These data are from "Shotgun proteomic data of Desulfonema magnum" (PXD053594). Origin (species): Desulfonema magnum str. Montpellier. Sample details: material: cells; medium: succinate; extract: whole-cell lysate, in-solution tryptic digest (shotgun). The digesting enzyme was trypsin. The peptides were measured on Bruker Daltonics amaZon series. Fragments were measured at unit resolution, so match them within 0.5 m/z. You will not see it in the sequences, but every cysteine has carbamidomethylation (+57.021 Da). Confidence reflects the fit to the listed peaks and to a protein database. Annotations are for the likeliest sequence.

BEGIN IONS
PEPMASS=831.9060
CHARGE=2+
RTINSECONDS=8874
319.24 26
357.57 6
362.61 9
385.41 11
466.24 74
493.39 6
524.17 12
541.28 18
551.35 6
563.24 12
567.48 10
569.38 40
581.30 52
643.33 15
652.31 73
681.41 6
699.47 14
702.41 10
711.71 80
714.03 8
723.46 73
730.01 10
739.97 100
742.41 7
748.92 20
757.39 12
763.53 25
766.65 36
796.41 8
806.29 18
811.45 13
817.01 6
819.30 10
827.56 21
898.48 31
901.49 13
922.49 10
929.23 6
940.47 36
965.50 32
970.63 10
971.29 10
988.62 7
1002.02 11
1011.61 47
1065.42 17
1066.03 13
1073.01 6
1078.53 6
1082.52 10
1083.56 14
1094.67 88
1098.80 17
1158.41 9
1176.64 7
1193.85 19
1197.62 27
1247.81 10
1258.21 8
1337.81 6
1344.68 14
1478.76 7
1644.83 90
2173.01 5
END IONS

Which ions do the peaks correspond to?
- 739.97: y14++
- 1094.67: y10+
- 711.71: y13++
- 466.24: y4+
- 652.31: y6+
- 723.46: y7+
- 581.30: y5+
- 1011.61: b10+
- 569.38: b6+
- 940.47: b9+
- 965.50: y9+
- 1197.62: b12+
- 319.24: y3+
- 827.56: b8+
- 541.28: a6+
- 1344.68: b13+
- 563.24: y5-H2O+
- 922.49: b9-H2O+
- 702.41: y13-H2O++
- 1082.52: b11+
- 796.41: y15++
- 1176.64: y11-NH3+
- 1478.76: y14+
- 551.35: b6-H2O+
- 681.41: b7-NH3+

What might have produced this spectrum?
AIGPMVEELAADFGDK
ID confidence: confident

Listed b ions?
b6, b8, b9, b10, b11, b12 and b13.

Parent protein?
Thioredoxin (trxA1, A0A975GKB7), residues 38 to 53.

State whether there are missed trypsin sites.
No.

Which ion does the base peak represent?
The ion y14++ accounts for m/z 739.97: the last 14 residues (GPMVEELAADFGDK), charge 2+.